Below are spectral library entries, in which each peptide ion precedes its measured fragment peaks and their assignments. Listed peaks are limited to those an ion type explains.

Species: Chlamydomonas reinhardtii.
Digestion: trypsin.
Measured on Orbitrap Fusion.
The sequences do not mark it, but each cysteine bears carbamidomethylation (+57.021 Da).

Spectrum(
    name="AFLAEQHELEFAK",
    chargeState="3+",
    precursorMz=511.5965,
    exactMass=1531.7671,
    ms2=[
    (110.071,7,"imm(H)"),
    (120.081,100,"imm(F)"),
    (129.102,16,"y1-H2O"),
    (130.086,15,"y1-NH3"),
    (147.112,26,"y1"),
    (157.133,7,"int. LA-CO"),
    (185.129,9,"int. LA"),
    (191.118,67,"a2"),
    (201.086,3,"int. AE"),
    (218.149,11,"y2"),
    (219.112,22,"b2"),
    (365.217,8,"y3"),
    (437.226,7,"y7^2"),
    (492.740,9,"y8-NH3^2"),
    (494.259,5,"y4"),
    (556.771,7,"y9-H2O^2"),
    (601.294,21,"y10^2"),
    (607.343,8,"y5"),
    (657.835,15,"y11^2"),
    (736.384,11,"y6"),
    (873.448,16,"y7"),
    (1001.498,3,"y8"),
    (1130.535,3,"y9")
]
)
Certainty: 99%